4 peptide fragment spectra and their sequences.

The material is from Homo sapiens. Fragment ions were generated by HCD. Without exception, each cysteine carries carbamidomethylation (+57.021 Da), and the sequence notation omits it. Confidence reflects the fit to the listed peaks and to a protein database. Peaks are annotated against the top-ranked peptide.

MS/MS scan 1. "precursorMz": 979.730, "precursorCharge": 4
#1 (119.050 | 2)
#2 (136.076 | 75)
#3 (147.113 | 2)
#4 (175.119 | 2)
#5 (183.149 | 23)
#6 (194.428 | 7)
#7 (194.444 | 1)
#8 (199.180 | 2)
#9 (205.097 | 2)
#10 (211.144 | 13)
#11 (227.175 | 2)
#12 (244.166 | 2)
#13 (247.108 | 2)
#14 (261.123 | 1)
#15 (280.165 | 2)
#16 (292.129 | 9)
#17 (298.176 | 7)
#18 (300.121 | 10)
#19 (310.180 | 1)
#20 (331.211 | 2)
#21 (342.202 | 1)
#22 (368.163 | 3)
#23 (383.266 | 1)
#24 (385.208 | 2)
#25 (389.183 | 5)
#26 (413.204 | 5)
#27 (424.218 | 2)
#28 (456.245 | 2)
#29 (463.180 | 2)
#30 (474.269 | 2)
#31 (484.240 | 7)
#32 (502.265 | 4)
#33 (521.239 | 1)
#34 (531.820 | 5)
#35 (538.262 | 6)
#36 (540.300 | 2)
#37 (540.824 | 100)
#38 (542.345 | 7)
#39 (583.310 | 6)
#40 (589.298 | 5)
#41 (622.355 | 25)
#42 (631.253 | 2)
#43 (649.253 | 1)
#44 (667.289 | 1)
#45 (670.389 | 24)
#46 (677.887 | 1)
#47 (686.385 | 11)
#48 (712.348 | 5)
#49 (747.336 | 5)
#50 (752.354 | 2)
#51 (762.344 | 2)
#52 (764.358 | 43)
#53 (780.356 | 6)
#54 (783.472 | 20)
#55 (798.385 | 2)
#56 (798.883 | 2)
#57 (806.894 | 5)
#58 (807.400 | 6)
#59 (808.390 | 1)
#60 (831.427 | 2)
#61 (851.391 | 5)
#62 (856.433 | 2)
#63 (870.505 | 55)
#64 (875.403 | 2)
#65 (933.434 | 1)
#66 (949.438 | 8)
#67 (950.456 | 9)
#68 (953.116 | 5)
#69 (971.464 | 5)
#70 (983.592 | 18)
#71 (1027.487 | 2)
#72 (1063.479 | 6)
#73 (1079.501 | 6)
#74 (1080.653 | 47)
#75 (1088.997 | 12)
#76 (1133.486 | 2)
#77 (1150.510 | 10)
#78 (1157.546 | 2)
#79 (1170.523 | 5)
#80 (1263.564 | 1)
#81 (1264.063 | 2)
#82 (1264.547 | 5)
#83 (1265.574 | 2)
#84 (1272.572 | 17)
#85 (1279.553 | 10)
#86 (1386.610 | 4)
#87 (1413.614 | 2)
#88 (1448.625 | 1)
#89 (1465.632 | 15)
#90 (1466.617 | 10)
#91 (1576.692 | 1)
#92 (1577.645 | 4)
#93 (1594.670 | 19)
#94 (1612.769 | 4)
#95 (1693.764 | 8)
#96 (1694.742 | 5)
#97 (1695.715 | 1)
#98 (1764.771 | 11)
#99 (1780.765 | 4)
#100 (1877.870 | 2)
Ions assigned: immonium Y 136.076; y6 764.358; y13 1594.670; y22^2+ 1272.572; y12 1465.632; y19^2+ 1088.997; y15 1764.771; int PSD 300.121; y10 1150.510; y11 1279.553; y14 1693.764; y8 949.438; int PSDIA 484.240; int PSDIAV 583.310; y4 538.262; y9 1063.479; int PSDI 413.204; y6-NH3 747.336; y20^2+ 1170.523; y13-NH3 1577.645; int GFY 368.163; y3 424.218; y22-NH3^2+ 1264.063; y1 147.113; y16 1877.870; y10-NH3 1133.486; int YPSD 463.180; b12-H2O^2+ 677.887; y4-NH3 521.239; y4-NH3^2+ 261.123; y12-NH3 1448.625; y22-H2O^2+ 1263.564; y2 310.180
Matches: {"TKNQVSLTCLVKGFYPSDIAVEWESNGQPENNYK": "99%"}
Chemical formula: C173H263N45O57S | Theoretical neutral mass: 3914.8785 Da | Order taken from the database: T1-K12, G13-F14, P16-D18, G27-Q28, P29-E30

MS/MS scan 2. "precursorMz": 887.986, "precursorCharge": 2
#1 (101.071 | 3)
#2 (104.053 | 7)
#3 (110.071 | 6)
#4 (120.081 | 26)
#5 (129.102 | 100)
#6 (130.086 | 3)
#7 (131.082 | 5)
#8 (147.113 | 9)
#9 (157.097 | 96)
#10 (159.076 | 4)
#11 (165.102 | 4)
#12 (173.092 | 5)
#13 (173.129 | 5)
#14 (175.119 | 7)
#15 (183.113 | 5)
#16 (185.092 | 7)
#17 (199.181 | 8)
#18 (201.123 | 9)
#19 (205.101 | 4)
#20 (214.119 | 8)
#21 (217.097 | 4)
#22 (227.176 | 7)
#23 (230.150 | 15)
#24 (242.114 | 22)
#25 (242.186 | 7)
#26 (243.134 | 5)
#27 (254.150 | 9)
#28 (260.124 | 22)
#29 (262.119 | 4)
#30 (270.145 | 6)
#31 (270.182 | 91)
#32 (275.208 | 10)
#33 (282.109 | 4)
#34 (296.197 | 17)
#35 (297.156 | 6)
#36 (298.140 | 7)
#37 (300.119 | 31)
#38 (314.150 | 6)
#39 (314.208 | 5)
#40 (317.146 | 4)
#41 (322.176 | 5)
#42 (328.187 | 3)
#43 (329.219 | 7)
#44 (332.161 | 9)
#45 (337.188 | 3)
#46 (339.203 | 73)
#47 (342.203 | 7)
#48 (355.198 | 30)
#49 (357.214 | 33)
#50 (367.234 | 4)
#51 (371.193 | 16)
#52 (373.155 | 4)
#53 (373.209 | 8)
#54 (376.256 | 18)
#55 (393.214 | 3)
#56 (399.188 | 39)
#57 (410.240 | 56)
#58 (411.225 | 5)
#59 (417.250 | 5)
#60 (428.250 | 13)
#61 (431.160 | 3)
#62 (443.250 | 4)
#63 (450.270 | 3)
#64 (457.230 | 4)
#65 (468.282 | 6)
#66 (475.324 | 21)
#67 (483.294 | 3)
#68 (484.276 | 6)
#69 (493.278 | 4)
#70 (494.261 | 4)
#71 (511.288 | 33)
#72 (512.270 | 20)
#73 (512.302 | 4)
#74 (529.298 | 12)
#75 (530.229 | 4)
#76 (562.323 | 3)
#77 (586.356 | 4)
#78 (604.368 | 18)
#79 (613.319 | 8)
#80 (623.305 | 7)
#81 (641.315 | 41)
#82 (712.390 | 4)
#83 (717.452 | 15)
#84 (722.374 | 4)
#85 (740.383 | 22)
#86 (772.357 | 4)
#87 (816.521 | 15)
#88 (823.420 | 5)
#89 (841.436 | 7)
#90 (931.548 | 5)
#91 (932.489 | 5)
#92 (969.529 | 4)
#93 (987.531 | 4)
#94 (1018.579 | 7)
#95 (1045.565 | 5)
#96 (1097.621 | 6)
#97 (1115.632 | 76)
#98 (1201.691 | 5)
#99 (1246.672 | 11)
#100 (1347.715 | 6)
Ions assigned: a1 129.102; b1 157.097; b2 270.182; y10 1115.632; b3-H2O 339.203; b4-H2O 410.240; int PSDVLE 641.315; int PSDV 399.188; b5-H2O 511.288; b3 357.214; int PSD 300.119; int SAT-H2O 242.114; int SAT 260.124; y4 475.324; int PSDVL 512.270; y5 604.368; y3 376.256; y6 717.452; int TK 230.150; y7 816.521; b4 428.250; b5 529.298; y11 1246.672; y2 275.208; y1 147.113; int LS 201.123; int LSAT 373.209; int VLE 342.203; immonium M 104.053; y9 1018.579; a2 242.186; a3 329.219; int PS 185.092; y12 1347.715; y10-H2O 1097.621; int AT 173.092; int LS-H2O 183.113; y8 931.548; int LE 243.134; int SA-CO 131.082; int LS-CO 173.129; int LEVT 443.250; int SA 159.076; int PSD-H2O 282.109; int DVLE 457.230; y5-H2O 586.356; y1-NH3 130.086; int MPSD 431.160; int DVL 328.187
Matches: {"(carb)-LLSATMPSDVLEVTKK": "99%"}
Chemical formula: C77H135N19O26S | Theoretical neutral mass: 1773.9546 Da | Taxon: Homo sapiens | Order taken from the database: none

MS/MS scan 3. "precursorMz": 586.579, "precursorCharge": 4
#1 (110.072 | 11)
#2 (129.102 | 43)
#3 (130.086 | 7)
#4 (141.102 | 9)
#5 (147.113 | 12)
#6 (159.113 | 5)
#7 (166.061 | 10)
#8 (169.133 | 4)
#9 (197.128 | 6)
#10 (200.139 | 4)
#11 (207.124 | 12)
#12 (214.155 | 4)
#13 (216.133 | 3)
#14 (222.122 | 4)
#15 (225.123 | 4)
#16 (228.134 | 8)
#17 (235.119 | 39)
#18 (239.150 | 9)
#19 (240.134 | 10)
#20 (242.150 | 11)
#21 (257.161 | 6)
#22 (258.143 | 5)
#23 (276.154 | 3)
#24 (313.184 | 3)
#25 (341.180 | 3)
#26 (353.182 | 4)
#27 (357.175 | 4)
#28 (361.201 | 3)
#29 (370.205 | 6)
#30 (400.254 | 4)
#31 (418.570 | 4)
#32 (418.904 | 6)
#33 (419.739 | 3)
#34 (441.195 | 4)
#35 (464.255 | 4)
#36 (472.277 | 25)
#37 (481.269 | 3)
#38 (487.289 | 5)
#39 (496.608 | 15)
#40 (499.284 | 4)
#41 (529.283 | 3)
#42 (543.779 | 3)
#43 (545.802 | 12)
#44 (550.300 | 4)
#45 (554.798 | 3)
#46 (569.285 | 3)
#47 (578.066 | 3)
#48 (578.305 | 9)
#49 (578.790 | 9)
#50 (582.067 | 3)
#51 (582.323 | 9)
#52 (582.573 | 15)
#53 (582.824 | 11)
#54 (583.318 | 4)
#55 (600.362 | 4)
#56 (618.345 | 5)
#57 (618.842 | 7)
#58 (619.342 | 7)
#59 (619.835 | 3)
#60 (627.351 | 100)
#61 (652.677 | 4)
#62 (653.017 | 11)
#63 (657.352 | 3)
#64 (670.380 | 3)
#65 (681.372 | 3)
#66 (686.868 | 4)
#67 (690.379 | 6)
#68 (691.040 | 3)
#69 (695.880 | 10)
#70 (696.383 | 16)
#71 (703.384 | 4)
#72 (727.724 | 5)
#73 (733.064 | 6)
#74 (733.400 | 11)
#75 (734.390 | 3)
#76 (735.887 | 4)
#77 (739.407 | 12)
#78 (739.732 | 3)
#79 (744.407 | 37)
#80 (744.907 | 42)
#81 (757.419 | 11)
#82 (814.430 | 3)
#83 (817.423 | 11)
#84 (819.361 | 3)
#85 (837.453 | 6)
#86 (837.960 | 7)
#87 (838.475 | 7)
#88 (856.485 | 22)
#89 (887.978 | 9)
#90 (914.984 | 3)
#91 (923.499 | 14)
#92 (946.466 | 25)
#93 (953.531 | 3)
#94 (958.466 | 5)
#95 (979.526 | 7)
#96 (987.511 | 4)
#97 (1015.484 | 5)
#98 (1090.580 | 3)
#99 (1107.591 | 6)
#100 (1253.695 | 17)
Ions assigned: y11^2+ 627.351; y1-H2O 129.102; y13^2+ M+1 744.907; int PH 235.119; y13^2+ 744.407; b8 856.485; y11 1253.695; y19^3+ 696.383; y13^3+ 496.608; precursor-NH3^4+ M+1 582.573; y17^2+ 923.499; int PH-CO 207.124; b7-H2O 739.407; y1 147.113; b10^2+ 545.802; precursor-NH3^4+ M+2 582.824; b20^3+ M+1 733.400; b7 757.419; immonium H 110.072; int QL 242.150; y12^2+ 695.880; b2-NH3 240.134; y16^2+ 887.978; b2-H2O 239.150; precursor-NH3^4+ 582.323; int LN 228.134; y15^2+ M+1 837.960; y11-NH3^2+ M+1 619.342; y1-NH3 130.086; b8-H2O 838.475; y11-NH3^2+ 618.842; y15^2+ 837.453; b19^3+ 690.379; b20^3+ 733.064; b2 257.161; b7-H2O^2+ 370.205; int VP 197.128; y2-NH3 258.143; y11-H2O^2+ 618.345; int VP-CO 169.133; int LN-CO 200.139; int QL-CO 214.155; y11^3+ 418.570; y12^3+ 464.255; y12-H2O^2+ 686.868; y13-NH3^2+ 735.887; y7 814.430; int LQA 313.184; precursor-H2O^4+ 582.067; b4-NH3 481.269; b9 953.531; y9^2+ 529.283; y17-NH3^2+ 914.984; b8-H2O^2+ 419.739; b6 670.380
Matches: {"KQLQATSVPHPVSRPLNNTQK": "99%"}
Chemical formula: C101H171N33O31 | Theoretical neutral mass: 2342.2819 Da | Taxon: Homo sapiens | Order taken from the database: K1-Q2, L3-Q4, P11-V12, S13-R14, P15-T19

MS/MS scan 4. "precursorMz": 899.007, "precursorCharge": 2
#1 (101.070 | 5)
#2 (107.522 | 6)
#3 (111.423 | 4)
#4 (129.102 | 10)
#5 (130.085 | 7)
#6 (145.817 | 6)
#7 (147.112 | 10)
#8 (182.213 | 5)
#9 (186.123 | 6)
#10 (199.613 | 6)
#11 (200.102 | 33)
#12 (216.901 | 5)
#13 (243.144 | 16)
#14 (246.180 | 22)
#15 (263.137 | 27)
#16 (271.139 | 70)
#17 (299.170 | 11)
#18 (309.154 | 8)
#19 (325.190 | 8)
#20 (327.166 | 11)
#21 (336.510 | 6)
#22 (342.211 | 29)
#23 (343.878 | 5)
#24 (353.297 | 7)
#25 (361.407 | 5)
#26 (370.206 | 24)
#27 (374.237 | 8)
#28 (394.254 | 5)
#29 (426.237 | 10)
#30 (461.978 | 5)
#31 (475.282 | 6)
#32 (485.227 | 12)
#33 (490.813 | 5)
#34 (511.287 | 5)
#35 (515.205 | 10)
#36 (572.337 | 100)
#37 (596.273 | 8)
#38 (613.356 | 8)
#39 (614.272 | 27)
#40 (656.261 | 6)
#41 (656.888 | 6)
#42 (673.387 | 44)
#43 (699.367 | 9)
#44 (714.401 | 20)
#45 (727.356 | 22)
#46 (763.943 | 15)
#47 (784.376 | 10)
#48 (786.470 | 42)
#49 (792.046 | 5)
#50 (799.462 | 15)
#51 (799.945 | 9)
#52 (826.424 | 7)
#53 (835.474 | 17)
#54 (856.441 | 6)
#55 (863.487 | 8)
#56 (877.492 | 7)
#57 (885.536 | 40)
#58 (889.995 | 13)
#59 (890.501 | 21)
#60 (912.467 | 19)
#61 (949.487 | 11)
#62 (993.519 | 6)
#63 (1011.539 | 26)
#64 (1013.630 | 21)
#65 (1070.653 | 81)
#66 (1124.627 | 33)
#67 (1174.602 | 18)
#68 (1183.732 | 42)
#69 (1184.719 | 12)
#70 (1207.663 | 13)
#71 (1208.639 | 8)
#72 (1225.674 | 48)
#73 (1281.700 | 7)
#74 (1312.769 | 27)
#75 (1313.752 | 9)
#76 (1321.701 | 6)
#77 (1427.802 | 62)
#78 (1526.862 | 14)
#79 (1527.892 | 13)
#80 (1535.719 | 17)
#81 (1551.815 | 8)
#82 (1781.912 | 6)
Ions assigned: y5 572.337; y10 1070.653; b4 271.139; y13 1427.802; b13 1225.674; y6 673.387; y11 1183.732; y7 786.470; y8 885.536; b12 1124.627; b3 200.102; a5 342.211; y12 1312.769; b7 614.272; b11 1011.539; b5 370.206; b8 727.356; y2 246.180; precursor-NH3^2+ 890.501; y9 1013.630; y13^2+ 714.401; b10 912.467; a4 243.144; y14^2+ 763.943; y15^2+ 799.462; y14 1526.862; b13-H2O 1207.663; precursor-H2O^2+ 889.995; b6 485.227; int GAAV 299.170; int PTQ 327.166; y1 147.112; b9 784.376; y1-H2O 129.102; a8 699.367; y3 374.237; b16 1551.815; b7-H2O 596.273; int PTQ-H2O 309.154; y17^2+ 863.487; b13-NH3 1208.639; y1-NH3 130.085; b11-H2O 993.519; y4 475.282; int GK 186.123; y12^2+ 656.888; a2 101.070
Matches: {"AGAAVDELGKVLTPTQVK": "99%"}
Chemical formula: C79H137N21O26 | Theoretical neutral mass: 1796.0044 Da | Taxon: Homo sapiens | Order taken from the database: G2-A3